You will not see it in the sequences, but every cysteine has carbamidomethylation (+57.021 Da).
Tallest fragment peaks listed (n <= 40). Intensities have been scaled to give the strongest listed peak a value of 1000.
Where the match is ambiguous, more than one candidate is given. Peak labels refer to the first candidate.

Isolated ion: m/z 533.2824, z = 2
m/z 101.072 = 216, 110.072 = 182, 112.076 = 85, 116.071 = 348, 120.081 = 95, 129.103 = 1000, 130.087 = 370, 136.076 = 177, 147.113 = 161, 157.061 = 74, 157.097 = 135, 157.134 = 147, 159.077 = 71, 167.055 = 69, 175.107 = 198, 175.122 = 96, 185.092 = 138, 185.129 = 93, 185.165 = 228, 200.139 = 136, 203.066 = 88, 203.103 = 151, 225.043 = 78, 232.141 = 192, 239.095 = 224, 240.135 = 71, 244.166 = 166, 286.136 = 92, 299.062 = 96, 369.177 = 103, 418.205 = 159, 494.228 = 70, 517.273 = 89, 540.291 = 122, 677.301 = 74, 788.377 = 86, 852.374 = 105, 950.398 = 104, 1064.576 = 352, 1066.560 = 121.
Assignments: {"116.07": "y1 +P", "244.17": "y2 +K", "203.10": "b2 +TT", "185.09": "b2-H2O", "175.11": "a2", "101.07": "immonium Q", "136.08": "immonium Y"}
Best match: TTQGTVYAKP (0.90)
PTMs: none | Formula: C47H76N12O16 | Precursor mass error: +0.0 ppm | Cleavages seen: 3 of 9 | Neutral mass: 1064.550 Da | Stretches of unproven order: Q3-A8

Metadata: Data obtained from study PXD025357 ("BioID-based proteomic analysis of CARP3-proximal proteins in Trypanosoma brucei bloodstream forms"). The sample comes from Trypanosoma brucei. The sample: material: cells; time: bloodstream form. The digest was prepared with trypsin. Analysis was carried out on Q Exactive. These are deconvoluted peaks, so an ion of higher charge, the precursor included, can appear at its 1+ m/z.